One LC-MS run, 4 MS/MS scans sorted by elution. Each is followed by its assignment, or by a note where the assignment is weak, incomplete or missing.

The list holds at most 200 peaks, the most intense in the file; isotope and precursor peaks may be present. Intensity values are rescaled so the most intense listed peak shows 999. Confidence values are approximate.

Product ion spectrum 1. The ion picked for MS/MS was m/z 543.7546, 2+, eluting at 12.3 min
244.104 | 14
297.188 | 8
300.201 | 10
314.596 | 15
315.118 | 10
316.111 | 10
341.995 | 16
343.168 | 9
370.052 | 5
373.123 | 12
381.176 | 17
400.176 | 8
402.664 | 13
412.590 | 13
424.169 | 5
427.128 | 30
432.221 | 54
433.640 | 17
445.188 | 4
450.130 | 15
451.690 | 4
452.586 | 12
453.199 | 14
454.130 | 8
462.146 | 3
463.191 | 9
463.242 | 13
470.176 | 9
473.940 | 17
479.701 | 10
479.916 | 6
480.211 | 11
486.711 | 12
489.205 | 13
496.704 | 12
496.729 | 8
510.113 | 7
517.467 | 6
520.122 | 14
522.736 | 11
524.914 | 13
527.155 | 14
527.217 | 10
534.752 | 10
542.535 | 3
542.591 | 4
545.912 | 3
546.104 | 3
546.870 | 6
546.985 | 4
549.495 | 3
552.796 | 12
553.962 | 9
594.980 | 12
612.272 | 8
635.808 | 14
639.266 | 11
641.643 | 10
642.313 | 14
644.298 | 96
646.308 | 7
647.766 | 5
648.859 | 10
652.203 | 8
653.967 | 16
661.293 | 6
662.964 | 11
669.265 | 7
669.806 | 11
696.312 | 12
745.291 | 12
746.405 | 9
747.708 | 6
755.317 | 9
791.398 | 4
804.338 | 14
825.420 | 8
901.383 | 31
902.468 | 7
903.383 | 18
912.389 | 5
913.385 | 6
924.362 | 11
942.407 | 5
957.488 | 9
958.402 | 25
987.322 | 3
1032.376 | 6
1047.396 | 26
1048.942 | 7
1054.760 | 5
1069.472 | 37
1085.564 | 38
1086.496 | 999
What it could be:
1. KGPC(+57.02)PDAADR	75%
What each peak is: 1086.496 prec, 644.298 y6, 432.221 y4, 901.383 y8, 958.402 y9, 804.338 y7, 402.664 y7++, 479.701 y9++, 534.752 prec-H2O++, 343.168 y3-H2O, 912.389 b9

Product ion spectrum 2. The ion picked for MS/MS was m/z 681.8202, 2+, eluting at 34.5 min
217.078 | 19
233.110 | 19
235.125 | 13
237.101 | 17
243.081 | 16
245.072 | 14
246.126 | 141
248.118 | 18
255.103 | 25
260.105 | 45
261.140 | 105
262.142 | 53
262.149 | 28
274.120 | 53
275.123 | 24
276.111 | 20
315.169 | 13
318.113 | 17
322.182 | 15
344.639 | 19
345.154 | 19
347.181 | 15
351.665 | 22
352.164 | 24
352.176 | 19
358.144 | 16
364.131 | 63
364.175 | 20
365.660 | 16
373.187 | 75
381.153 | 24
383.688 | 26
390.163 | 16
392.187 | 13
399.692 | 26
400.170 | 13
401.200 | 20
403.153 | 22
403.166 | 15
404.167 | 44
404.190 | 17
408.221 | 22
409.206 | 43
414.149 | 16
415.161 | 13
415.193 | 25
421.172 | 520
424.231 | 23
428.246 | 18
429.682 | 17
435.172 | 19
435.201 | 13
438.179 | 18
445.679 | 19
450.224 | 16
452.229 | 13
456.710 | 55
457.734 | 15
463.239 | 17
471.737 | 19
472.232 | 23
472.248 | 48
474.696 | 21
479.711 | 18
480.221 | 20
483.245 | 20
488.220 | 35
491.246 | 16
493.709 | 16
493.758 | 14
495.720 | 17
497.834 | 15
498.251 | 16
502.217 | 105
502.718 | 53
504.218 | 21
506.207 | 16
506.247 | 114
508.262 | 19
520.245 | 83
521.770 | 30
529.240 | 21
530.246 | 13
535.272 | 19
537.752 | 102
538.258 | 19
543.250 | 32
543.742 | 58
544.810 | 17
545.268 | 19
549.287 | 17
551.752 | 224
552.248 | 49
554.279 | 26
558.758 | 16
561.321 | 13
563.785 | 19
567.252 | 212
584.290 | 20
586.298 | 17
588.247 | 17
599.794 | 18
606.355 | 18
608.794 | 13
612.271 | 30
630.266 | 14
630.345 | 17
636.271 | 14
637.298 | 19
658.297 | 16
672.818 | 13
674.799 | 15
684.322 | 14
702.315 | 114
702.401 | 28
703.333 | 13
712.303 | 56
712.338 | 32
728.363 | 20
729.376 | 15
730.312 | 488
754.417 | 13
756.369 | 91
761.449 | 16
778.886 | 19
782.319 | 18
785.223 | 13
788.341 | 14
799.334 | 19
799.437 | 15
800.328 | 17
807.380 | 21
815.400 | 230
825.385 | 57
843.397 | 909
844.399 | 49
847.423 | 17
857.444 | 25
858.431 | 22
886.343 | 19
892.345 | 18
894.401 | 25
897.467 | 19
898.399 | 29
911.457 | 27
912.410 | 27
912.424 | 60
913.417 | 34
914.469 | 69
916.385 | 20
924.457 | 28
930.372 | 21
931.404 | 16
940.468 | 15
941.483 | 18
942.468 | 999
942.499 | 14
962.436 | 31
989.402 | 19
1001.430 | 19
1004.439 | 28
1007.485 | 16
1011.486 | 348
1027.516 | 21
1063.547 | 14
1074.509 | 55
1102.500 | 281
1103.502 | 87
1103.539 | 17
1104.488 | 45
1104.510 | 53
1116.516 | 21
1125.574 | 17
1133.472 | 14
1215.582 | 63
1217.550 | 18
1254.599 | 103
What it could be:
1. SVQHDYIVC(+57.02)LE	99%
What each peak is: 942.468 b8, 843.397 b7, 421.172 y3, 730.312 b6, 1102.500 b9, 815.400 a7, 551.752 b9++, 567.252 b5, 246.126 internal C(+57.02)L-CO, 702.315 a6, 261.140 y2, 1103.502 b9 iso1, 520.245 y4, 373.187 internal IVC(+57.02), 914.469 a8, 1215.582 b10, 825.385 b7-H2O, 712.303 b6-H2O, 1074.509 a9, 1104.510 b9 iso2, 274.120 internal C(+57.02)L, 844.399 b7 iso1, 260.105 internal VC(+57.02), 924.457 b8-H2O, 381.153 internal QHD, 424.231 a4, 529.240 internal HDYI, 480.221 internal VQHD, 471.737 b8++, 365.660 b6++, 491.246 internal DYIV, 403.166 y3-H2O, 530.246 internal HDYI iso1, 452.229 b4, 315.169 b3, 435.201 b4-NH3, 672.818 prec-H2O++

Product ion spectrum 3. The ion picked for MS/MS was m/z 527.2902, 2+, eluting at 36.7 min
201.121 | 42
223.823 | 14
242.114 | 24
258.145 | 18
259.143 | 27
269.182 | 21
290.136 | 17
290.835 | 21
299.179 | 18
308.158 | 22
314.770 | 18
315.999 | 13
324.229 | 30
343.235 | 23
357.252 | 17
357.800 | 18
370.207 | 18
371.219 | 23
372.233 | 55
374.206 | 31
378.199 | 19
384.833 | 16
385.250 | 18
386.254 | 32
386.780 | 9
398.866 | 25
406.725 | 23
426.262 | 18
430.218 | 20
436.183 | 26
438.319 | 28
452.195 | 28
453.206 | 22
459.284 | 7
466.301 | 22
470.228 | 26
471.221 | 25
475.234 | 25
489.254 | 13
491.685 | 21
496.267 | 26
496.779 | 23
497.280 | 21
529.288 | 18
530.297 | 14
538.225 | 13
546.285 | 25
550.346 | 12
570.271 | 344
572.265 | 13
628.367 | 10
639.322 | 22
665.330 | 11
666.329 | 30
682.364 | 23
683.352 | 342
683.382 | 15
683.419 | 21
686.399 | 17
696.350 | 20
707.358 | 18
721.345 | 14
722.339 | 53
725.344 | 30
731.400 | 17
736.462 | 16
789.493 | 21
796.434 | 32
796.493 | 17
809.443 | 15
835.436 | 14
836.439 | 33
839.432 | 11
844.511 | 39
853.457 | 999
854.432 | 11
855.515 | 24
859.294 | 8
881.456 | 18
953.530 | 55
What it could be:
1. TVGLITYMR	98%
What each peak is: 853.457 y7, 570.271 y4, 683.352 y5, 201.121 b2, 836.439 y7-NH3, 796.434 y6, 666.329 y5-NH3, 452.195 y3-NH3, 466.301 b5-H2O, 378.199 internal ITY, 258.145 b3, 835.436 y7-H2O, 665.330 y5-H2O

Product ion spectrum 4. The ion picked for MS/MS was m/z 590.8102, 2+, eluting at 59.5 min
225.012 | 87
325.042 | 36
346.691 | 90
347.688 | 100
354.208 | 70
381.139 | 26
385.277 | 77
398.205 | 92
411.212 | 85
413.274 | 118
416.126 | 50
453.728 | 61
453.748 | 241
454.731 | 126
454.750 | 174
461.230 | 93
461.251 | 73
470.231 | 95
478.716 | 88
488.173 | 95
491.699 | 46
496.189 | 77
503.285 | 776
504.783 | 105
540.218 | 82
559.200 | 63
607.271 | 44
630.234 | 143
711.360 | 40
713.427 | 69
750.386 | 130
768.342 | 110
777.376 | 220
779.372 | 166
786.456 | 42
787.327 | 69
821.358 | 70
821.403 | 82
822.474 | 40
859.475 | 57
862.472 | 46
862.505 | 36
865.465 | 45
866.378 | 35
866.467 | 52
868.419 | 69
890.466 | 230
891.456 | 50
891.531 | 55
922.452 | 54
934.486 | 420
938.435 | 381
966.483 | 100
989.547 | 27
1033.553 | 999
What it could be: no reliable match

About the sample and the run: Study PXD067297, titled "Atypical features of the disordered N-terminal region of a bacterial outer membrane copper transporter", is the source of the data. Sample organism: Caulobacter vibrioides NA1000. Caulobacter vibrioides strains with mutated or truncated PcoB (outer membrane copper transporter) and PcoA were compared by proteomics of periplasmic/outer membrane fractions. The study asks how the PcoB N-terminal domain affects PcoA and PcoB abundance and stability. Sample details: strain: NA1000; medium: PYE. The digesting enzyme was trypsin. The peptides were measured on timsTOF Pro.